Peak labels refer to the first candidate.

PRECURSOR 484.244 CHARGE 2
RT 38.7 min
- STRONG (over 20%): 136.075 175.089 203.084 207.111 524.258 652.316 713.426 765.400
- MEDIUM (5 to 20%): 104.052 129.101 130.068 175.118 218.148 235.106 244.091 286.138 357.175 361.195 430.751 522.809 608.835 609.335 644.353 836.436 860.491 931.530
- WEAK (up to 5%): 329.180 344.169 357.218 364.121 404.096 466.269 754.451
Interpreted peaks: 175.118 y1 | 361.195 y2 | 524.258 y3 | 652.316 y4 | 765.400 y5 | 836.436 y6 | 203.084 b2 | 344.169 y2-NH3 | 175.089 a2 | 104.052 imm. M | 136.075 imm. Y
Likeliest peptide: MALQYWR
Estimated probability: 0.99
PTMs: none; Formula: C45H66N12O10S; Bond coverage: 6 of 6; Protein: Adenosylmethionine-8-amino-7-oxononanoate aminotransferase (bioA, I7FDI4); Organism: Mycolicibacterium smegmatis; Measured neutral mass: 966.473 Da

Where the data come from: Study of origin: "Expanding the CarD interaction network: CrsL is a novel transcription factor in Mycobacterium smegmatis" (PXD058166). The analysed material came from Mycolicibacterium smegmatis. The proteins had been digested by trypsin. Fragmentation was carried out by HCD, with Orbitrap Fusion Lumos as the instrument.